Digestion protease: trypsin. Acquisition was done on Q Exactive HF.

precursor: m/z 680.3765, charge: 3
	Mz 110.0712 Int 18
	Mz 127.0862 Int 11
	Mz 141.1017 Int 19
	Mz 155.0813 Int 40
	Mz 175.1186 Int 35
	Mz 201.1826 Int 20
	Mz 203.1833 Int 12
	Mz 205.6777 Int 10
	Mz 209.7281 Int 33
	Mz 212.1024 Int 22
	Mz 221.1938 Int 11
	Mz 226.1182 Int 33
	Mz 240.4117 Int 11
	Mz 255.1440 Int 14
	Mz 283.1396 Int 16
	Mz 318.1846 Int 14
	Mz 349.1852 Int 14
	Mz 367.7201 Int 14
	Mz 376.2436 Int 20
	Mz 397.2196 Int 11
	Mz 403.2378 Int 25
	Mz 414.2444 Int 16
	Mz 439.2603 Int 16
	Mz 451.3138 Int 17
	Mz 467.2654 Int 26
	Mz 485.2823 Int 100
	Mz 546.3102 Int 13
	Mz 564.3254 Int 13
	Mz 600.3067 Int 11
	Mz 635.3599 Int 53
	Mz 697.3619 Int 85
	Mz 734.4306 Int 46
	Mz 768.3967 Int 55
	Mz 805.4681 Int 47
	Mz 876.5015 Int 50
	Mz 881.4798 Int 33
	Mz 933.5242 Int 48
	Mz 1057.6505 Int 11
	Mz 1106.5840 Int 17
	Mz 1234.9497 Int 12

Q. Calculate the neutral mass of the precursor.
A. 2038.108 Da, from (m/z − 1.00728) × 3.

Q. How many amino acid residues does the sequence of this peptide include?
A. The peptide is 20 residues long.

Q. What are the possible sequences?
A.
#1 [iTRAQ8plex]-ASTAVAAGPGAIAPDAPAAR (99%)

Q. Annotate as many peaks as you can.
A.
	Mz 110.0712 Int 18 [?]
	Mz 127.0862 Int 11 [internal GP-CO]
	Mz 141.1017 Int 19 [?]
	Mz 155.0813 Int 40 [internal GP]
	Mz 175.1186 Int 35 [y1]
	Mz 201.1826 Int 20 [?]
	Mz 203.1833 Int 12 [?]
	Mz 205.6777 Int 10 [?]
	Mz 209.7281 Int 33 [?]
	Mz 212.1024 Int 22 [internal GPG]
	Mz 221.1938 Int 11 [?]
	Mz 226.1182 Int 33 [internal AGP]
	Mz 240.4117 Int 11 [?]
	Mz 255.1440 Int 14 [?]
	Mz 283.1396 Int 16 [internal AGPG]
	Mz 318.1846 Int 14 [?]
	Mz 349.1852 Int 14 [y7^2+]
	Mz 367.7201 Int 14 [?]
	Mz 376.2436 Int 20 [b1]
	Mz 397.2196 Int 11 [y4-NH3]
	Mz 403.2378 Int 25 [?]
	Mz 414.2444 Int 16 [y4]
	Mz 439.2603 Int 16 [?]
	Mz 451.3138 Int 17 [?]
	Mz 467.2654 Int 26 [?]
	Mz 485.2823 Int 100 [y5]
	Mz 546.3102 Int 13 [b3-H2O]
	Mz 564.3254 Int 13 [b3]
	Mz 600.3067 Int 11 [y6]
	Mz 635.3599 Int 53 [b4]
	Mz 697.3619 Int 85 [y7]
	Mz 734.4306 Int 46 [b5]
	Mz 768.3967 Int 55 [y8]
	Mz 805.4681 Int 47 [b6]
	Mz 876.5015 Int 50 [b7]
	Mz 881.4798 Int 33 [y9]
	Mz 933.5242 Int 48 [b8]
	Mz 1057.6505 Int 11 [?]
	Mz 1106.5840 Int 17 [y12]
	Mz 1234.9497 Int 12 [?]

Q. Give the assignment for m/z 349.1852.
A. m/z 349.1852, ion y7^2+, the last 7 residues (PDAPAAR), charge 2+.

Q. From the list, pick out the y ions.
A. y1, y4, y5, y6, y7, y8, y9 and y12.

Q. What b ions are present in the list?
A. b1, b3, b4, b5, b6, b7 and b8.

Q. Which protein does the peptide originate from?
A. mitochondrial processing peptidase (LOC123098263, A0A3B6JNG4), residues 29 to 48.